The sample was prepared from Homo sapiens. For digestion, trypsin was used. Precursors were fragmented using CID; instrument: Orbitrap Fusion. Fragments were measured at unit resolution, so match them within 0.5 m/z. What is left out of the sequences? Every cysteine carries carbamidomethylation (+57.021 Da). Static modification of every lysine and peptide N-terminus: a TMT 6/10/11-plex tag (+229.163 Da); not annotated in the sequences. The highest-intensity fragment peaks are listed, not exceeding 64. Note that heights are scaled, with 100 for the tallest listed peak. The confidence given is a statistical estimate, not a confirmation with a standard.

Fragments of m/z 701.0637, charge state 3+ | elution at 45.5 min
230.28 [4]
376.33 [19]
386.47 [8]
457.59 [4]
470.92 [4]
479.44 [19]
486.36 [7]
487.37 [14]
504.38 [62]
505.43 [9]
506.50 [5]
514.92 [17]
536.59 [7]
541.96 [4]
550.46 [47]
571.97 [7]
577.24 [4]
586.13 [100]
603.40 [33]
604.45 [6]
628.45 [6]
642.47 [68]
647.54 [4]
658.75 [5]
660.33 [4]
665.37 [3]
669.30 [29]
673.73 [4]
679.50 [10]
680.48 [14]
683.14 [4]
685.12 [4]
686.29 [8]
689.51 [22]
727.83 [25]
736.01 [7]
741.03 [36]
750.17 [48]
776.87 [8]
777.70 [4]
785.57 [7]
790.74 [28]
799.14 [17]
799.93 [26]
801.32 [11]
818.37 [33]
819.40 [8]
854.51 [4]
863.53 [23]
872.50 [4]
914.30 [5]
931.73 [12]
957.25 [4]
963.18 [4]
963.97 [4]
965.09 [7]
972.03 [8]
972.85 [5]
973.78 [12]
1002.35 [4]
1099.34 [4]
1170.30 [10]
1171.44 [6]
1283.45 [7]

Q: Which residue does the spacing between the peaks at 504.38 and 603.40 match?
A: Difference 99.02, in line with valine (V) (residue mass 99.07).

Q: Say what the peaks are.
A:
- 376.33: y1
- 504.38: y2
- 603.40: y3
- 818.37: y5
- 931.73: y6
- 872.50: y14 2+
- 386.47: b4 2+
- 479.44: b6 2+
- 514.92: b7 2+
- 550.46: b8 2+
- 586.13: b9 2+
- 750.17: b12 2+
- 799.93: b13 2+
- 487.37: y2-NH3
- 628.45: y10-H2O 2+
- 785.57: y13-H2O 2+
- 741.03: b12-H2O 2+
- 790.74: b13-H2O 2+
- 854.51: b14-H2O 2+
- 642.47: b3 or b10 2+
- 863.53: b14 2+ or y14-H2O 2+
- 505.43: y2 isotope
- 604.45: y3 isotope
- 819.40: y5 isotope

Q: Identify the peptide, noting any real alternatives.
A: QRQEGEAAALNTVQK
Confidence: firm